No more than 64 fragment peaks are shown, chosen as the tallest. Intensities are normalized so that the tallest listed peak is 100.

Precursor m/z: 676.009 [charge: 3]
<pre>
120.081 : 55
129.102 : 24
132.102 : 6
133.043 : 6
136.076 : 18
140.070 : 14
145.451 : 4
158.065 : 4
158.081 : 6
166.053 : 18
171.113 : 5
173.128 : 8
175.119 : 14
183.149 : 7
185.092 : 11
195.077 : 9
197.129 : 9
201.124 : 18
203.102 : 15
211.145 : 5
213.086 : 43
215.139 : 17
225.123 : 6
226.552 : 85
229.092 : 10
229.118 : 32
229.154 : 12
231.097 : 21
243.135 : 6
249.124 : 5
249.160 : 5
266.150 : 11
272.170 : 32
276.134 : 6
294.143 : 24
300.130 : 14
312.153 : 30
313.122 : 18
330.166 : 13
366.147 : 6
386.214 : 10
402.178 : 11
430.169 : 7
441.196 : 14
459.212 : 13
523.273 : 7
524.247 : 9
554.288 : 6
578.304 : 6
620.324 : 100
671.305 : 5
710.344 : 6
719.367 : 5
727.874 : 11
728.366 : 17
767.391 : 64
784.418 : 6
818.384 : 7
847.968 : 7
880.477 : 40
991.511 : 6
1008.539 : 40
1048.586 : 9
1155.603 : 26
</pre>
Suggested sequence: ETVEIGGNAFQIFPHNPR [very high, 99%]
Modifications: none
Molecular formula: C91H136N26O27
Theoretical neutral mass: 2025.0068 Da
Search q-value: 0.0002
From protein: Probable endonuclease 4 (nfo, A0ABX5QS49)
Taxon: Fervidobacterium changbaicum
Observed mass: 2025.005 Da
Assigned peaks: 175.12 [y1 +R]; 272.17 [y2 +P]; 386.21 [y3 +N]; 523.27 [y4 +H]; 620.32 [y5 +P]; 767.39 [y6 +F]; 880.48 [y7 +I]; 1008.54 [y8 +Q]; 1155.60 [y9 +F]; 578.30 [y9++]; 727.87 [y13++]; 231.10 [b2 +ET]; 330.17 [b3 +V]; 459.21 [b4 +E]; 991.51 [y8-NH3]; 213.09 [b2-H2O]; 312.15 [b3-H2O]; 441.20 [b4-H2O]; 203.10 [a2]; 171.11 [int(IG)]; 173.13 [int(TV-CO)]; 201.12 [int(TV)]; 215.14 [int(EI-CO)]; 225.12 [int(EI-H2O)]; 229.09 [int(GGN)]; 229.12 [int(VE)]; 243.14 [int(EI)]; 276.13 [int(FQ)]; 300.13 [int(GGNA)]; 120.08 [imm(F)]

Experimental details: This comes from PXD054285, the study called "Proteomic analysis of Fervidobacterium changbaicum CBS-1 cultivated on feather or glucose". In terms of species, the sample is from Fervidobacterium changbaicum. enzyme=trypsin. MS instrument: Orbitrap Exploris 480.